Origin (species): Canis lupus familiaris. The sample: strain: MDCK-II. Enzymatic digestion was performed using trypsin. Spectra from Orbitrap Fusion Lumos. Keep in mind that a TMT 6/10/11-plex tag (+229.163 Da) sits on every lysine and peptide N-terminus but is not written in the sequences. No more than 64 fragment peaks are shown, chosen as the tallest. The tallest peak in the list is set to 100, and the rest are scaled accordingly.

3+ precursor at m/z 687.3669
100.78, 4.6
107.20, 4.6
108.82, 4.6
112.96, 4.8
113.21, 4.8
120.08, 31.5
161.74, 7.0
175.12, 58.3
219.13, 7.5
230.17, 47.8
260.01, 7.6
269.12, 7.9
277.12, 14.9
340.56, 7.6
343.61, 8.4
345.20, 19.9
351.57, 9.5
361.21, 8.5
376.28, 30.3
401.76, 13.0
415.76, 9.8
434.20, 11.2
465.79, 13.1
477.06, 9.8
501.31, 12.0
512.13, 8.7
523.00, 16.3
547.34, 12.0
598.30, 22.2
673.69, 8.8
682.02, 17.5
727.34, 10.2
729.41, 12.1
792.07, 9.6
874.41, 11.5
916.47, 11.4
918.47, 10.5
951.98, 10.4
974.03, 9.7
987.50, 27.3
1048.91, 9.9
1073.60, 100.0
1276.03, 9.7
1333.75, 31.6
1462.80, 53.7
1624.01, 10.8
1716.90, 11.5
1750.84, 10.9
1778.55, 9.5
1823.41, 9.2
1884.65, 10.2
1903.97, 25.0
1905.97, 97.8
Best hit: DKQQDIFEFFER
Reliability: secure
PTMs: only the fixed ones
Calculated mass: 2059.0780 Da
Error: +0.4 ppm
Explained intensity: 49%
Cleavages seen: 7 of 11
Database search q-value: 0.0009
Protein match: CCAAT/enhancer-binding protein zeta (CEBPZ, A0A8C0Z613)
Protein positions: 161-172
Neutral mass: 2059.079 Da
Order not fixed by the main ion series: K2-Q3, Q4-D5, F9-E11
Fragment matches:
m/z 120.08: immonium F
m/z 175.12: y1
m/z 230.17: cleaved tag
m/z 277.12: int. FE
m/z 345.20: b1
m/z 415.76: b3^2
m/z 434.20: y3-NH3
m/z 598.30: y4
m/z 727.34: y5
m/z 729.41: int. KQQD
m/z 874.41: y6
m/z 987.50: y7
m/z 1073.60: b5
m/z 1333.75: b7
m/z 1462.80: b8